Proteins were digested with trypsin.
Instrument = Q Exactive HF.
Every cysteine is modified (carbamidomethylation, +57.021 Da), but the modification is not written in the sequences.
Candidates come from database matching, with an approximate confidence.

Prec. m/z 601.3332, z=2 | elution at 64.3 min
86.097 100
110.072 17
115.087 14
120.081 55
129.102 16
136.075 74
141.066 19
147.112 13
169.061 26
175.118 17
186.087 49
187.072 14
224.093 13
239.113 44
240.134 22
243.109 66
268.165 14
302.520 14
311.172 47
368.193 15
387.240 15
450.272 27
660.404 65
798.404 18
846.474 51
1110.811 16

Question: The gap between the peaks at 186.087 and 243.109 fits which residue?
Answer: The difference is 57.022, which corresponds to glycine (G), residue mass 57.021.

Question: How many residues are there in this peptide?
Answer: The peptide is 12 residues long.

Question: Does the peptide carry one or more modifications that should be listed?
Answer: Modifications to report: none.

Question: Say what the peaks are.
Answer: imm. L/I (86.10), imm. F (120.08), y(1)-H2O+ (129.10), y(1)+ (147.11), b(2)-NH3+ (169.06), b(2)+ (186.09), int(GE) (187.07), b(3)+ (243.11), int(PIG) (268.17), y(4)+ (450.27), y(6)+ (660.40), y(8)+ (846.47)

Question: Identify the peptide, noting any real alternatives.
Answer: ANGLGEPIGFVK, probability 99%

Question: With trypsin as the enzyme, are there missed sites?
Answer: Zero missed sites.